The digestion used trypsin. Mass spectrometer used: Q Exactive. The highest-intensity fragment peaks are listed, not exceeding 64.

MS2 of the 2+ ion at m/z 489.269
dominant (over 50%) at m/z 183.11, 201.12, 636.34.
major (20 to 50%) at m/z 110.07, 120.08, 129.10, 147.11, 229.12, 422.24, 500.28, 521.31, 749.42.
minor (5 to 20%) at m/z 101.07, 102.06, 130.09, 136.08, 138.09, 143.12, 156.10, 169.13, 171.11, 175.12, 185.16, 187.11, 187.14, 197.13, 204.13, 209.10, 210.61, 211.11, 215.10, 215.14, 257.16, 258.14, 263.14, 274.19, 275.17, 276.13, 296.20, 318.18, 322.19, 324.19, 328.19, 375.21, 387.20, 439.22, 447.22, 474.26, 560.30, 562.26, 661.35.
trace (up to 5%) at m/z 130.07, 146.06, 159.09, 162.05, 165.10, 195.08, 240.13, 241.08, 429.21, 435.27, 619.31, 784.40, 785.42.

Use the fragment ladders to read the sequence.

Precursor: m/z 489.269; charge: 2+; neutral mass: 976.523 Da.

Reading the y ions from the C-terminus, with water plus a proton (19.018) as the start:
y1 147.11: +128.09 = K
y2 275.17: +128.06 = Q
y3 422.24: +147.07 = F
y4 521.31: +99.07 = V
y5 636.34: +115.03 = D
y6 749.42: +113.08 = L/I
Final y -> MH+: 228.11 = a gap (could be D + L/I, or E + V, or M + P, in either order)

What the steps support is <gap 228.11>LDVFQK; they leave the rest open. Each L may be isoleucine.

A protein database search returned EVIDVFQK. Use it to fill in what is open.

Gap 228.11 -> EV (228.111)
The whole peptide comes to 976.523 Da, against 976.523 measured.

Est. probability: 99%
Ions assigned: 147.11: y1; 275.17: y2; 422.24: y3; 521.31: y4; 636.34: y5; 749.42: y6; 375.21: y6++; 229.12: b2; 129.10: y1-H2O; 130.09: y1-NH3; 257.16: y2-H2O; 258.14: y2-NH3; 619.31: y5-NH3; 211.11: b2-H2O; 324.19: b3-H2O; 439.22: b4-H2O; 102.06: a1; 201.12: a2; 187.11: int. DV-CO; 215.10: int. DV; 276.13: int. FQ; 328.19: int. VID; 101.07: immonium Q; 120.08: immonium F